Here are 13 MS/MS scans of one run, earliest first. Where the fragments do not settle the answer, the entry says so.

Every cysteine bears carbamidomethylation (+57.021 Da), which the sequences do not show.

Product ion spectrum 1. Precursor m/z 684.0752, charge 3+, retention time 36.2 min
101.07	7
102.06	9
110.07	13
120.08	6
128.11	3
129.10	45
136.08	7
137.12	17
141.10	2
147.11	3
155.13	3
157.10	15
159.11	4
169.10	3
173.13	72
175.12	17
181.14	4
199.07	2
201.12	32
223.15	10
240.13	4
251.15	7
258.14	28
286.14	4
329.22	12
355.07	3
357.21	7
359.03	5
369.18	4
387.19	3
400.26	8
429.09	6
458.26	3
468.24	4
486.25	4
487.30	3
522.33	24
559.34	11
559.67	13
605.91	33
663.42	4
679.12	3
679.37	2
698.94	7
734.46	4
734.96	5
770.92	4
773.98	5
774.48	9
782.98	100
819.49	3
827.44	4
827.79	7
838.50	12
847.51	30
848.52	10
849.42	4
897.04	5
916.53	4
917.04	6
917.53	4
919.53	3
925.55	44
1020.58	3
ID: TVGVEPAADGKGVVVVIKRR (90%)
Formula: C90H160N28O26; Intensity explained: 71%
Explained peaks: y1 (175.12); y11++ (605.91); y12++ (663.42); y13++ (698.94); y14++ (734.46); y15++ (782.98); y16++ (847.51); y17++ (897.04); y18++ (925.55); b2 (201.12); b3 (258.14); b4 (357.21); b5 (486.25); y15-H2O++ (773.98); y15-NH3++ (774.48); y16-H2O++ (838.50); y18-NH3++ (917.04); b3-H2O (240.13); b5-H2O (468.24); a2 (173.13); a4 (329.22); internal VG-CO (129.10); internal PA-CO (141.10); internal VG (157.10); internal PA (169.10); internal GVE (286.14); internal EPAA (369.18); immonium E (102.06); y14++ isotope (734.96)

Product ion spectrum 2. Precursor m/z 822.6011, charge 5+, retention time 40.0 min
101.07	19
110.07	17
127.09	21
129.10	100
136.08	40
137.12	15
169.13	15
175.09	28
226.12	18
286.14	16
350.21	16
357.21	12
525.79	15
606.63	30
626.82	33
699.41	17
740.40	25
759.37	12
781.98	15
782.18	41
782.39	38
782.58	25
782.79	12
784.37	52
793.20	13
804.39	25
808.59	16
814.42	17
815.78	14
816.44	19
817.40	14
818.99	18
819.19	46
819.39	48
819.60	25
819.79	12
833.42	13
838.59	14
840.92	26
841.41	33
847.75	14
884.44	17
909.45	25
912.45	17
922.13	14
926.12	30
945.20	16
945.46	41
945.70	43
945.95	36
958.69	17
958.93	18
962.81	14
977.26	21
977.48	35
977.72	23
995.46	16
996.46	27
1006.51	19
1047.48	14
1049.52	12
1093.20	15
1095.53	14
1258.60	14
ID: AMKDEEKMELQEMQLKEAKHIAEDSDRKYEEVAR at M+1 (60%)
Explained peaks: y8++ (525.79); y10++ (626.82); y13++ (784.37); y14++ (840.92); y15++ (909.45); y15+++ (606.63); y32^5 (781.98); b21+++ (847.75); a2 (175.09); prec-NH3^5 (818.99); immonium Q (101.07); immonium H (110.07); immonium Y (136.08); y32^5 isotope (782.18); y32^5 2nd isotope (782.39); prec-NH3^5 isotope (819.19); prec-NH3^5 2nd isotope (819.39); prec-NH3^5 3rd isotope (819.60); y14++ isotope (841.41)

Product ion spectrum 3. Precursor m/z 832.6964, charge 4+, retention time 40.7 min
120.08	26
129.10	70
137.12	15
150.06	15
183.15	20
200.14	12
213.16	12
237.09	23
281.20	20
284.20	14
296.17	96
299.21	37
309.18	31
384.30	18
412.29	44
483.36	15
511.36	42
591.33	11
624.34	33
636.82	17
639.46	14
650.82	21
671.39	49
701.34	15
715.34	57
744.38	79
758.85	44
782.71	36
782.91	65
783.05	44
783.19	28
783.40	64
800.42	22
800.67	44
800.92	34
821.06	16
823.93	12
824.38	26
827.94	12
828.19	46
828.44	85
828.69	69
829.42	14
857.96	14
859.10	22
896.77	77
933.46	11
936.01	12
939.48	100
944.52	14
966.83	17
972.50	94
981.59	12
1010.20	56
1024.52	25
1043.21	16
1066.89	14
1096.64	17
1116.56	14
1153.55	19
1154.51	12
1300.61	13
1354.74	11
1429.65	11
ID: KAVIVKNIDDGTSDRPYSHALVAGIDRYPR at M+1 (90%)
Formula: C146H236N44O45; Intensity explained: 56%
Explained peaks: y4 (591.33); y4++ (296.17); y15++ (857.96); y16++ (936.01); y16+++ (624.34); y20+++ (744.38); y22+++ (821.06); y24+++ (896.77); y25+++ (939.48); y26+++ (972.50); y27+++ (1010.20); y28+++ (1043.21); y29+++ (1066.89); b2 (200.14); b3 (299.21); b4 (412.29); b5 (511.36); b6 (639.46); b9 (981.59); b10 (1096.64); y14-H2O++ (800.42); y14-NH3++ (800.92); b3-H2O (281.20); a4 (384.30); a5 (483.36); prec-H2O++++ (827.94); prec-NH3++++ (828.19); internal VI (213.16); internal AVI (284.20); prec-NH3++++ isotope (828.44); prec-NH3++++ 2nd isotope (828.69)

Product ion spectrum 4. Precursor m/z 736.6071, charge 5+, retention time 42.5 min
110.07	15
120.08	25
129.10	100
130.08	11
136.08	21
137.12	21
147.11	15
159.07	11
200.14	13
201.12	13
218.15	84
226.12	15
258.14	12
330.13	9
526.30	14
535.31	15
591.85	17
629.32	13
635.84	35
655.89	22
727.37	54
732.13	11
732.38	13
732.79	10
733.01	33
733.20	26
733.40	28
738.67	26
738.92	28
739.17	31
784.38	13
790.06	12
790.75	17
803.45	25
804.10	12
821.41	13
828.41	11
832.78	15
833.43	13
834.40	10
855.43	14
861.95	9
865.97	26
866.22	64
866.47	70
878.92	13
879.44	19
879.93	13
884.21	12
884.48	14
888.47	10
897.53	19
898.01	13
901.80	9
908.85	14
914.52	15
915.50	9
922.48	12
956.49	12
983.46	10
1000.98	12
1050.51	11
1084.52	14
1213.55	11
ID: VGGRLEDTKLIKGVIVDKDFSHPQMPKKVEDAK at M+1 (90%)
Formula: C163H273N45O49S; Intensity explained: 48%
Explained peaks: y1 (147.11); y2 (218.15); y8 (914.52); y11++ (635.84); y15++ (878.92); y22+++ (832.78); b7 (727.37); b8 (828.41); b10++ (535.31); b11++ (591.85); b12++ (655.89); b17++ (897.53); b22+++ (803.45); y1-NH3 (130.08); y2-H2O (200.14); y2-NH3 (201.12); b10-H2O++ (526.30); a2 (129.10); prec-NH3^5 (733.01); internal PQ (226.12); immonium H (110.07); immonium F (120.08); prec-NH3^5 isotope (733.20); prec-NH3^5 2nd isotope (733.40)

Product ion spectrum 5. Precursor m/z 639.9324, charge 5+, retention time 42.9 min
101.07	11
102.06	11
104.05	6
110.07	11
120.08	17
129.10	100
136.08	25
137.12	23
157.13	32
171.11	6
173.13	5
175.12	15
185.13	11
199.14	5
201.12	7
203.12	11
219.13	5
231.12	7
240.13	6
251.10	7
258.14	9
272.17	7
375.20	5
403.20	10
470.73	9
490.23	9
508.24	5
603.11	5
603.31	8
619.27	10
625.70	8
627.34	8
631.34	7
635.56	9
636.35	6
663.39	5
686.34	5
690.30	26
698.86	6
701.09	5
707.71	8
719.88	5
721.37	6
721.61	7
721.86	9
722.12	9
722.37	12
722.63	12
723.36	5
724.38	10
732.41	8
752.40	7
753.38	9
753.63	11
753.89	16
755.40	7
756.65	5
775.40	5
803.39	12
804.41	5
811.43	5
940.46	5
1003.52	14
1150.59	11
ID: ALKDEEKMELQEIQLKEAKHIAEEADR at M+1 (90%)
Formula: C136H228N38O48S; Intensity explained: 31%
Explained peaks: y1 (175.12); y4 (490.23); y5 (619.27); y6 (690.30); y7 (803.39); y8 (940.46); y8++ (470.73); y12++ (698.86); y13++ (755.40); y16+++ (627.34); y18+++ (707.71); b2 (185.13); b6 (686.34); b19+++ (752.40); a2 (157.13); immonium Q (101.07); immonium E (102.06); immonium M (104.05); immonium H (110.07)

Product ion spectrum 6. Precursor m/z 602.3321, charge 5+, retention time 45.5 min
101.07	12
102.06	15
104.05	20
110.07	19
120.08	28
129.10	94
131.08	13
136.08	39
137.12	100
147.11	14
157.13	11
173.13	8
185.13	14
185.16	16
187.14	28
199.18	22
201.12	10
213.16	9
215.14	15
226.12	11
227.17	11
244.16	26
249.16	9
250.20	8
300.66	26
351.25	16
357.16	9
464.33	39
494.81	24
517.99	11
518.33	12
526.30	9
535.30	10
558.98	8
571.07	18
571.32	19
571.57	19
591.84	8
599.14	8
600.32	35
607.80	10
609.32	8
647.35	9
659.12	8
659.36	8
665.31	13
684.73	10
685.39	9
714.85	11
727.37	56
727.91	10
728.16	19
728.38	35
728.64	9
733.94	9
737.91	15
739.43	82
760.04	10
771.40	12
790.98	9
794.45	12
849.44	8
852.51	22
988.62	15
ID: VGGRLEDTKLIKGVIVDKDFSHPQMPK (90%)
Formula: C134H223N37O39S; Intensity explained: 37%
Explained peaks: y1 (147.11); y2 (244.16); y5 (600.32); y5++ (300.66); y10++ (607.80); y11++ (665.31); y12++ (714.85); y13++ (771.40); y15++ (849.44); y16+++ (609.32); b7 (727.37); b10++ (535.30); b11++ (591.84); b14++ (733.94); b10-H2O++ (526.30); a2 (129.10); internal PQM (357.16); immonium Q (101.07); immonium E (102.06); immonium M (104.05); immonium H (110.07); immonium F (120.08)

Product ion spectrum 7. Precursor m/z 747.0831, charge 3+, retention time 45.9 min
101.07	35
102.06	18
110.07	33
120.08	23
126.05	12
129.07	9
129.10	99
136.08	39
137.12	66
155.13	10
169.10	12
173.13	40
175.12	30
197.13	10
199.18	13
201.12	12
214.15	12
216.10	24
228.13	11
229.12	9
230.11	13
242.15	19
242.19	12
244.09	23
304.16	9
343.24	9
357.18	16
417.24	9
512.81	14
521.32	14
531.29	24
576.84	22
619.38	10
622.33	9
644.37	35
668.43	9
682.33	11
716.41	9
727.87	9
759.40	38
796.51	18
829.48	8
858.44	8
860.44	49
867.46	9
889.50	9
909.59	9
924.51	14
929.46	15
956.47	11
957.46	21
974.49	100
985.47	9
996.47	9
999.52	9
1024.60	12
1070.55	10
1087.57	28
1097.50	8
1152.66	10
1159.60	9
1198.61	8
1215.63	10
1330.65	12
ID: LKKANLQIDQINTDLNLER (99%)
Formula: C96H167N29O32; Intensity explained: 54%
Explained peaks: y1 (175.12); y2 (304.16); y3 (417.24); y4 (531.29); y5 (644.37); y6 (759.40); y7 (860.44); y8 (974.49); y9 (1087.57); y10 (1215.63); y11 (1330.65); b2 (242.19); b7 (796.51); b8 (909.59); b9 (1024.60); b9++ (512.81); b10 (1152.66); b10++ (576.84); y8-H2O (956.47); y8-NH3 (957.46); y9-NH3 (1070.55); y10-NH3 (1198.61); internal ID-CO (201.12); internal LQ-CO (214.15); internal NT (216.10); internal NL (228.13); internal ID (229.12); internal LQ (242.15); internal DQ (244.09); internal QID (357.18); immonium Q (101.07); immonium E (102.06)

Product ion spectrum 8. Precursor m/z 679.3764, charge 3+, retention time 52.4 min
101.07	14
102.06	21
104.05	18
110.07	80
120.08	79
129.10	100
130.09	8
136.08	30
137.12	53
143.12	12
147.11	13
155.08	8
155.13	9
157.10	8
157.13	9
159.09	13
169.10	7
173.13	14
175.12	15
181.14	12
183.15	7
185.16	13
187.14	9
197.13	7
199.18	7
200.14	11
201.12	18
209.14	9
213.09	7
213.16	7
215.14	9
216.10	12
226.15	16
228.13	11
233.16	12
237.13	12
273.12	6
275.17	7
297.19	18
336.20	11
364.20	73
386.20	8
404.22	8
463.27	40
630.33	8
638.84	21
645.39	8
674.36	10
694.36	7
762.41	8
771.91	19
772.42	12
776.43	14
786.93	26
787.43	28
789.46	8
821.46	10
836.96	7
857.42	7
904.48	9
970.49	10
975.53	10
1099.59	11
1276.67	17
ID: (carb)-ALHVPKAPGFAQMLKEGAK (99%)
Formula: C92H150N26O24S; Intensity explained: 52%
Explained peaks: y1 (147.11); y3 (275.17); y4 (404.22); y6 (645.39); y7 (776.43); y8 (904.48); y9 (975.53); y12 (1276.67); y12++ (638.84); y13++ (674.36); y15++ (786.93); b2 (228.13); y1-H2O (129.10); y1-NH3 (130.09); y2-NH3 (201.12); y4-H2O (386.20); y12-NH3++ (630.33); b6-H2O++ (336.20); a2 (200.14); internal PKA (297.19); immonium Q (101.07); immonium E (102.06); immonium M (104.05); immonium H (110.07); immonium F (120.08); y15++ isotope (787.43)

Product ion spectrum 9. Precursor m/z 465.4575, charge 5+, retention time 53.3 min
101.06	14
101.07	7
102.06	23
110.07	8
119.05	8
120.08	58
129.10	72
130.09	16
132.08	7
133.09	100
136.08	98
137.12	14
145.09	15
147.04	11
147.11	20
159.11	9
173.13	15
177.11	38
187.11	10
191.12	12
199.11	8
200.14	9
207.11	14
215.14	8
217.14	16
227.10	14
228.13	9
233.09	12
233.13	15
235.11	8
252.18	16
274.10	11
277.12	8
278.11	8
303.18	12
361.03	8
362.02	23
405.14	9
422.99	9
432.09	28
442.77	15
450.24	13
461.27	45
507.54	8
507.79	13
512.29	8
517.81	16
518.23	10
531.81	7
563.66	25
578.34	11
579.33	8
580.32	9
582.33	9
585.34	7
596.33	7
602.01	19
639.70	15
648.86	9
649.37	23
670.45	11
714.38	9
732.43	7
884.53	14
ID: YNQLLRIEEELGSKAKFAGR at M+1 (90%)
Formula: C103H168N30O31; Intensity explained: 32%
Explained peaks: y3 (303.18); y4 (450.24); y5 (578.34); y6 (649.37); y9++ (461.27); y10++ (517.81); y11++ (582.33); y16+++ (602.01); y17+++ (639.70); b2 (278.11); immonium Q (101.07); immonium E (102.06); immonium F (120.08); immonium Y (136.08)

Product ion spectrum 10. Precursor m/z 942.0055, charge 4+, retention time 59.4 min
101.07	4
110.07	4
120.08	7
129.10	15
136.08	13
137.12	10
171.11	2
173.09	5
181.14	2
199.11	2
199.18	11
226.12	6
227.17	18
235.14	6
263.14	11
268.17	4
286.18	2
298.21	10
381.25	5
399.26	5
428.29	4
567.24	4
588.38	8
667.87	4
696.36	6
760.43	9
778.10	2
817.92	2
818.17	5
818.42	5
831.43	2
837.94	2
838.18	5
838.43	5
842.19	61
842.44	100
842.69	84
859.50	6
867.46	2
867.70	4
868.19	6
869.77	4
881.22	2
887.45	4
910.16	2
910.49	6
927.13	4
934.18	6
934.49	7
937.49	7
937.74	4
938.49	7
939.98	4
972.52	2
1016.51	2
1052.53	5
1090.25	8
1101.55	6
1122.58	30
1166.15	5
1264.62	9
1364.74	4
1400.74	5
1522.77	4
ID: ILATPPQEDAPSVDIANIRMPSLPSYKVGDKIATR at M+1 (65%); ILATPPQEDAPSVDIAN(deam)IRMPSLPSYKVGDKIATR (20%)
Deamidation and a 13C precursor both add about 1 Da.
Explained peaks under the best match: y5 (588.38); y6+++ (235.14); y7 (760.43); y8 (859.50); y12++ (667.87); y25++ (1364.74); y25+++ (910.16); y31+++ (1122.58); y32++++ (867.46); b2 (227.17); b3 (298.21); b4 (399.26); b4-H2O (381.25); a2 (199.18); prec-NH3++++ (937.49); internal LAT-H2O (268.17); internal LAT (286.18); internal PPQED (567.24); immonium Q (101.07); immonium Y (136.08); y25+++ isotope (910.49); prec-NH3++++ isotope (937.74)

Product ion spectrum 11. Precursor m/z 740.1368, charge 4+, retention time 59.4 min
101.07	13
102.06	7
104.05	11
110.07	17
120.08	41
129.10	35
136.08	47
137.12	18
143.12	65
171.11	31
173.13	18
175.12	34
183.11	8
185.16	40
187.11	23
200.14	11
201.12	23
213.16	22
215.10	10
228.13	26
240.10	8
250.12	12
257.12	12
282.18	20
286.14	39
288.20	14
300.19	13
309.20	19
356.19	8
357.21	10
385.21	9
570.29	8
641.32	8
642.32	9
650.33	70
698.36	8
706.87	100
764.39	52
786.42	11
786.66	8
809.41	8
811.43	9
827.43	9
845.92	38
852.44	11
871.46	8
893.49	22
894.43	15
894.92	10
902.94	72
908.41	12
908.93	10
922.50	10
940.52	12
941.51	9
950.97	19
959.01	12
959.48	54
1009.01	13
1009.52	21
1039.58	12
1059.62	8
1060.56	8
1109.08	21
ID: GIDVQQVSLVINYDLPTNRENYIHR at M+1 (90%)
Formula: C130H206N38O41; Intensity explained: 77%
Explained peaks: y1 (175.12); y10++ (650.33); y11++ (706.87); y12++ (764.39); y13++ (845.92); y14++ (902.94); y15++ (959.48); y16++ (1009.01); y18++ (1109.08); b2 (171.11); b3 (286.14); b4 (385.21); b6 (641.32); b8 (827.43); b9 (940.52); b10 (1039.58); y11-NH3++ (698.36); y14-NH3++ (894.43); y15-NH3++ (950.97); b8-H2O (809.41); b9-H2O (922.50); a2 (143.12); a4 (357.21); internal SL-CO (173.13); internal SL-H2O (183.11); internal LV-CO (185.16); internal VS (187.11); internal VQ-CO (200.14); internal SL (201.12); internal LV (213.16); internal DV (215.10); internal VQ (228.13); internal QQ (257.12); internal VSL-H2O (282.18); internal VSL (300.19); internal VQQ (356.19); immonium Q (101.07); immonium E (102.06); immonium H (110.07); immonium Y (136.08); y16++ isotope (1009.52)

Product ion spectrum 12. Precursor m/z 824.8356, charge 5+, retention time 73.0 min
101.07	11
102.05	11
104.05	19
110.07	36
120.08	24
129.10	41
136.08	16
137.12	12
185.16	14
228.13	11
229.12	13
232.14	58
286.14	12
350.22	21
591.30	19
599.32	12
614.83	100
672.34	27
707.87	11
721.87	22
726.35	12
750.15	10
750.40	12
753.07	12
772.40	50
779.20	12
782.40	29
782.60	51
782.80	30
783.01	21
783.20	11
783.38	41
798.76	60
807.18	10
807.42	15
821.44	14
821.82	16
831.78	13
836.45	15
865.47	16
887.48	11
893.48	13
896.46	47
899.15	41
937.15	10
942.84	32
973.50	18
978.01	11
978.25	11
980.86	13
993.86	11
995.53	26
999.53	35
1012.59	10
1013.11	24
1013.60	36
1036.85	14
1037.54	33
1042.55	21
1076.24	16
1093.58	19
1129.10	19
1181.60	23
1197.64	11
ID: VIHDNFGIVEGLMTTVHAITATQKTVDGPSGKLWRDGR (99%)
Formula: C181H291N53O55S; Intensity explained: 70%
Explained peaks: y2 (232.14); y11++ (614.83); y12++ (672.34); y13++ (721.87); y14++ (772.40); y15++ (836.45); y20++ (1093.58); y21++ (1129.10); y21+++ (753.07); y22++ (1197.64); y22+++ (798.76); y23+++ (831.78); y24+++ (865.47); y25+++ (899.15); y26+++ (942.84); y28+++ (999.53); y29+++ (1042.55); y36^5 (782.40); b3 (350.22); b6 (726.35); b7 (783.38); b8 (896.46); b9 (995.53); b11 (1181.60); b11++ (591.30); y18-NH3++ (978.01); a2 (185.16); prec-NH3^5 (821.44); internal VE (229.12); internal VEG (286.14); immonium Q (101.07); immonium E (102.05); immonium M (104.05); immonium H (110.07); immonium F (120.08); y36^5 isotope (782.60); y36^5 2nd isotope (782.80)

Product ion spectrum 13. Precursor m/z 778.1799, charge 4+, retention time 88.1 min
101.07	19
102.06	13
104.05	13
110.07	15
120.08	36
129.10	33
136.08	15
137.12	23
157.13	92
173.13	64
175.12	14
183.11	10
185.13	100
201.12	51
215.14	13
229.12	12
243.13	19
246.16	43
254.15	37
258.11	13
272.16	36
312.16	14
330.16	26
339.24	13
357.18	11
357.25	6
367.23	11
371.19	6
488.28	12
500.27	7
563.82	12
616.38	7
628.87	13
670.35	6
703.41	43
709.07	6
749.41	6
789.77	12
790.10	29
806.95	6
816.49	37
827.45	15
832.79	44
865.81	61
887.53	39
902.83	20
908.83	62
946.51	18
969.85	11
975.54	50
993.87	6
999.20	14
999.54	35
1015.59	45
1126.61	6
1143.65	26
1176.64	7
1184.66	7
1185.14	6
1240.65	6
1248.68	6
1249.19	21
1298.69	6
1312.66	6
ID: IASLEVENQSLRGVVQELQQAISKLEAR at M+1 (80%)
Explained peaks: y1 (175.12); y2 (246.16); y4 (488.28); y5 (616.38); y6 (703.41); y7 (816.49); y8 (887.53); y9 (1015.59); y10 (1143.65); y11++ (628.87); y14++ (806.95); y19+++ (709.07); y21+++ (789.77); y22++ (1248.68); y22+++ (832.79); y23+++ (865.81); y24+++ (908.83); y25+++ (946.51); y26+++ (975.54); y27+++ (999.20); b2 (185.13); b3 (272.16); y10-NH3 (1126.61); y10-NH3++ (563.82); b3-H2O (254.15); b4-H2O (367.23); a2 (157.13); internal SL-CO (173.13); internal SL-H2O (183.11); internal SL (201.12); internal LE-CO (215.14); internal EV (229.12); internal LE (243.13); internal QE (258.11); internal SLE-H2O (312.16); internal SLE (330.16); internal VQE (357.18); internal QEL (371.19); immonium Q (101.07); immonium E (102.06); y21+++ isotope (790.10); y27+++ isotope (999.54); y22++ isotope (1249.19)

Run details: The origin of the sample is Homo sapiens. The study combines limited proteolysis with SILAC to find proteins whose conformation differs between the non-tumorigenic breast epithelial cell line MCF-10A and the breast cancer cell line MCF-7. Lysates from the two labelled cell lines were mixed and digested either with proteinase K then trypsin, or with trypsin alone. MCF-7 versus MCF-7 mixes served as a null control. Conditions of this sample: material: cell lysate; method: SILAC, Q Exactive; silac pair: MCF-10A vs MCF-7. Digestion: trypsin. The fragmentation method was HCD.